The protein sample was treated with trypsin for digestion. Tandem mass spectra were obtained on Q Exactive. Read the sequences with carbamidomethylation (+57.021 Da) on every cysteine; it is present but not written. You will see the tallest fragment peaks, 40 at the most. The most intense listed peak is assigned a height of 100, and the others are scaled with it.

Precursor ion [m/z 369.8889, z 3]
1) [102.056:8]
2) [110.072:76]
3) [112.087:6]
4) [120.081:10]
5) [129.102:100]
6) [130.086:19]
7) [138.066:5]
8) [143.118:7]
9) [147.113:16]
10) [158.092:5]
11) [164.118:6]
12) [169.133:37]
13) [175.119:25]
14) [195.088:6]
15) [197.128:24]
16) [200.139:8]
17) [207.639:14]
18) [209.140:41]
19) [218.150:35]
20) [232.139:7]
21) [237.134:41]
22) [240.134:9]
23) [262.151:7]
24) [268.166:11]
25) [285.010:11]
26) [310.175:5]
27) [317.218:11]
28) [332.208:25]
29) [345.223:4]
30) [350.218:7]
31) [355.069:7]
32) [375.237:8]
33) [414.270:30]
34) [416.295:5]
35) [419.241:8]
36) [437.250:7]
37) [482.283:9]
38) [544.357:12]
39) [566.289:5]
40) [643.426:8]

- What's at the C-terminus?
  Lysine (K).

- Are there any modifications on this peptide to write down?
  None.

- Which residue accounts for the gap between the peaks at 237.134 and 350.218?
  gap=113.084; residue=leucine or isoleucine (L/I); residue mass=113.084

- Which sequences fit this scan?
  {"HVLSEKPVAK": "99%"}

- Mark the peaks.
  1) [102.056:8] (imm E)
2) [110.072:76] (imm H)
3) [112.087:6] (none)
4) [120.081:10] (none)
5) [129.102:100] (y1-18)
6) [130.086:19] (y1-17)
7) [138.066:5] (none)
8) [143.118:7] (none)
9) [147.113:16] (y1)
10) [158.092:5] (none)
11) [164.118:6] (none)
12) [169.133:37] (int PV-28)
13) [175.119:25] (none)
14) [195.088:6] (none)
15) [197.128:24] (int PV)
16) [200.139:8] (y2-18)
17) [207.639:14] (y4^2)
18) [209.140:41] (a2)
19) [218.150:35] (y2)
20) [232.139:7] (none)
21) [237.134:41] (b2)
22) [240.134:9] (none)
23) [262.151:7] (none)
24) [268.166:11] (int PVA)
25) [285.010:11] (none)
26) [310.175:5] (none)
27) [317.218:11] (y3)
28) [332.208:25] (b3-18)
29) [345.223:4] (none)
30) [350.218:7] (b3)
31) [355.069:7] (none)
32) [375.237:8] (none)
33) [414.270:30] (y4)
34) [416.295:5] (none)
35) [419.241:8] (b4-18)
36) [437.250:7] (b4)
37) [482.283:9] (none)
38) [544.357:12] (none)
39) [566.289:5] (b5)
40) [643.426:8] (none)

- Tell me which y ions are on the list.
  y1, y2, y3 and y4.

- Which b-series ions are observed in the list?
  b2, b3, b4 and b5.

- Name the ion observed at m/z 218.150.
  Peak at m/z 218.150, assigned y2: the last 2 residues (AK), charge 1+.

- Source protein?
  NAD-binding Rossmann fold oxidoreductase (NCU09794, Q7S5Z9), residues 108 to 117.